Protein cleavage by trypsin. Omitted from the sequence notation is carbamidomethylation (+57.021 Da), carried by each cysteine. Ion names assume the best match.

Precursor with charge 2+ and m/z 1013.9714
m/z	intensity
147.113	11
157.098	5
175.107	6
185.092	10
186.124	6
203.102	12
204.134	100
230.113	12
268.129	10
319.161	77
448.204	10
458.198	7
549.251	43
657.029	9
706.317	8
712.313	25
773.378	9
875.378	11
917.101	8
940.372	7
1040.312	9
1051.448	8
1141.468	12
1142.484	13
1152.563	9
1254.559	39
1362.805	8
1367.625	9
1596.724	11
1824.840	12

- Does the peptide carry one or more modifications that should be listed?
  Yes. Modification list: deamidation on N15.

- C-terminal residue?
  Lysine, symbol K.

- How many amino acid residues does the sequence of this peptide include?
  The peptide has 17 residues.

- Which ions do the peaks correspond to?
  147.113 is y(1)+ +K | 204.134 is y(2)+ +G | 319.161 is y(3)+ +N(+0.98) | 448.204 is y(4)+ +E | 549.251 is y(5)+ +T | 712.313 is y(6)+ +Y | 875.378 is y(7)+ +Y | 1254.559 is y(10)+ +IEH | 1824.840 is y(15)+ | 203.102 is b(2)+ +TT | 773.378 is b(7)+ | 1152.563 is b(10)+ +IEH | 186.124 is y(2)-H2O+ | 185.092 is b(2)-H2O+ | 175.107 is a(2)+ | 230.113 is internal TQ | 458.198 is internal TQNN

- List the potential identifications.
  TTTQNNIIEHYYTEN(+0.98)GK - 0.99

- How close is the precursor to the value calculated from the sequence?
  Since the calculated m/z is 1013.9713, the error works out to +0.1 ppm.

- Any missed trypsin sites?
  The peptide contains none.

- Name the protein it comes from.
  Helicobacter outer membrane protein (HPATCC43504_00452, A0AAD1DB07, Helicobacter pylori), residues 238 to 254 (other genes whose proteins hold it: 9).